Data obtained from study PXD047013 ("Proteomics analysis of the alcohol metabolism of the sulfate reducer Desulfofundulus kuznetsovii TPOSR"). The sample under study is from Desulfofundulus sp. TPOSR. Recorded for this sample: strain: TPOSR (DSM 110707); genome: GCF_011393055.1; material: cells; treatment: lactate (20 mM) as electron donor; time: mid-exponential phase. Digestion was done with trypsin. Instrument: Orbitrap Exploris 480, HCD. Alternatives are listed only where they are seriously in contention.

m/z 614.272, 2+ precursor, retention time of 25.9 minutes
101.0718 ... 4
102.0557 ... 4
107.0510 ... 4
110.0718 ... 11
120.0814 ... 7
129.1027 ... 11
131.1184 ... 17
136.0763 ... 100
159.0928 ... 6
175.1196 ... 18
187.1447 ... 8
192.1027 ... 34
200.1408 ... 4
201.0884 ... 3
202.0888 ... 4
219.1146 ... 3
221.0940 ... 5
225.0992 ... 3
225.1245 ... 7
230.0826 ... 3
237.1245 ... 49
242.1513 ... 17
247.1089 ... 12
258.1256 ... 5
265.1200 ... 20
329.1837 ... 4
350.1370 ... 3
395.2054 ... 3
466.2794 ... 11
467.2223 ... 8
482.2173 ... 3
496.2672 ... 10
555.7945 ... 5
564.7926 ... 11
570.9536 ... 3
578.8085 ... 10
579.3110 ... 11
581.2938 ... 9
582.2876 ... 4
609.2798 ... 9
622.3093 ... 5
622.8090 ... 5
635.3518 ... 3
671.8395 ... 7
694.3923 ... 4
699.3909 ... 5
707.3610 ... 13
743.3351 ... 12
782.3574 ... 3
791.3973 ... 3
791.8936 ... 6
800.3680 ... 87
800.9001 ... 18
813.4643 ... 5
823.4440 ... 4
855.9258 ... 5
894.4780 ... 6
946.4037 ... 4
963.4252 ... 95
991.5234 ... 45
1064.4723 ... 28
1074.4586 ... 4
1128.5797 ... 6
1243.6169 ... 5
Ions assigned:
m/z 175.1196: y(1) +R
m/z 467.2223: y(3) +YE
m/z 743.3351: y(5) +EF
m/z 800.3680: y(6) +G
m/z 963.4252: y(7) +Y
m/z 482.2173: y(7) 2+
m/z 1064.4723: y(8) +T
m/z 265.1200: b(2) +YT
m/z 782.3574: y(6)-H2O
m/z 946.4037: y(7)-NH3
m/z 247.1089: b(2)-H2O
m/z 237.1245: a(2)
m/z 221.0940: YG internal
m/z 350.1370: YGE internal
m/z 102.0557: E immonium
m/z 120.0814: F immonium
m/z 136.0763: Y immonium
Proposed peptide: YTYGEFYER
Est. probability: 99%
Competing matches: none
PTMs: none; Chemical formula: C58H74N12O18; Share of listed intensity explained: 54%; Bond coverage: 6 of 8; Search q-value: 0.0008; Order taken from the database: E5-F6, Y7-E8